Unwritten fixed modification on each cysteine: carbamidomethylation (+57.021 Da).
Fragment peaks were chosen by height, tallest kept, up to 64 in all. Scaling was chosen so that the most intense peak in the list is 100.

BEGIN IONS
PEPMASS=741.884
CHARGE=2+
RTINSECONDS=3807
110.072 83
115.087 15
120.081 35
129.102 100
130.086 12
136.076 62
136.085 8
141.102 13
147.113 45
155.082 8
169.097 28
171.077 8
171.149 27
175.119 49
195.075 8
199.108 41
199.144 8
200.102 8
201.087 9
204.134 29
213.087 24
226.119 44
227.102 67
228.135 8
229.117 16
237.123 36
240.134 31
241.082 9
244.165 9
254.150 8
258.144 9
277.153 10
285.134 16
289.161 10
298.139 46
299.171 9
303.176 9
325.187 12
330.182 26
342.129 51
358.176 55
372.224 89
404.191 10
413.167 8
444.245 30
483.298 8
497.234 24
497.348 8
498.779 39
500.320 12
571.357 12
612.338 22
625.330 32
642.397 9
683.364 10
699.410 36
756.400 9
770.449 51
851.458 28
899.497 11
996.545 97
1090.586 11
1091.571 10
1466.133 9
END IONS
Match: [Gln->pyro-Glu]-QFVEPEAGAAKPQK
Match confidence: 99%
Calculated mass: 1481.7514 Da
Share of listed intensity explained: 43%
Cleavages seen: 10 of 13
Taxon: Homo sapiens
Measured neutral mass: 1481.753 Da
Residues the ladder does not order: Q1-V3, P12-Q13
Ion assignments: Imm-F at 120.081, y1-H2O at 129.102, y1-NH3 at 130.086, y1 at 147.113, int(AGA) at 200.102, y2-NH3 at 258.144, int(PEA) at 298.139, a3 at 330.182, b3 at 358.176, y3 at 372.224, y4-NH3 at 483.298, int(PEAGAA) at 497.234, y10^2 at 498.779, y4 at 500.320, y5 at 571.357, y6 at 642.397, y7 at 699.410, y8 at 770.449, y9 at 899.497, y10 at 996.545

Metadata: The biological material was derived from Homo sapiens. Sample details: material: colon mucosa biopsy; clinical group: rheumatoid arthritis, gastrointestinal healthy; method: label-free LC-MS/MS, Q Exactive Plus, positive DDA. Protease used: trypsin. MS2 fragmentation method: HCD.